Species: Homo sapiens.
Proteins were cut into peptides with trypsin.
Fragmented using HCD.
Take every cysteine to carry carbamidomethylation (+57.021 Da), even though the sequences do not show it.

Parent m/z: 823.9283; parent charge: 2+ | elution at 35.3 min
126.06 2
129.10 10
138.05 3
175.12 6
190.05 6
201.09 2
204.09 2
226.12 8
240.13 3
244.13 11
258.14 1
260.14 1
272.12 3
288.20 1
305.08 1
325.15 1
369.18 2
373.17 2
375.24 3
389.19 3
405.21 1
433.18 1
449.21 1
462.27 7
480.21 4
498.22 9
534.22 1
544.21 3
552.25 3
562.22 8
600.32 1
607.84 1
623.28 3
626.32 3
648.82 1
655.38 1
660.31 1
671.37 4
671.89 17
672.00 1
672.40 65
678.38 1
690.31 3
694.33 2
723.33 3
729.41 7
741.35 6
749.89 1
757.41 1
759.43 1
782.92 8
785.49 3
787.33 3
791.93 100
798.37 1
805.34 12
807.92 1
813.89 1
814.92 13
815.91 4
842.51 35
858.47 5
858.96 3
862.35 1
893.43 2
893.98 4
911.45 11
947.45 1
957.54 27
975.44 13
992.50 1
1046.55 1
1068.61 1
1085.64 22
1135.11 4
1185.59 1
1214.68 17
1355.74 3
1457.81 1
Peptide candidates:
* (ac)-M(ox)DKEKDGIPISSLR - secure
PTMs: acetylation on the N-terminus and oxidation on M1
Chemical formula: C69H119N19O25S
Precursor error: +4.6 ppm
Backbone bonds with an ion: 12 of 13
Organism: Homo sapiens
Observed mass: 1645.842 Da
Fragment assignments:
mz,ion
175.12,y1
288.20,y2
375.24,y3
462.27,y4
672.40,y6
785.49,y7
842.51,y8
957.54,y9
1085.64,y10
1214.68,y11
607.84,y11²⁺
671.89,y12²⁺
1457.81,y13
729.41,y13²⁺
190.05,b1
305.08,b2
433.18,b3
562.22,b4
690.31,b5
805.34,b6
975.44,b8
1185.59,b10
655.38,y6-NH3
1068.61,y10-NH3
369.18,b3-CH4SO
498.22,b4-CH4SO
544.21,b4-H2O
626.32,b5-CH4SO
741.35,b6-CH4SO
787.33,b6-H2O
798.37,b7-CH4SO
911.45,b8-CH4SO
534.22,a4
947.45,a8
791.93,parent-CH4SO²⁺
814.92,parent-H2O²⁺
240.13,int(KE-H2O)
244.13,int(DK)
258.14,int(KE)
373.17,int(DKE)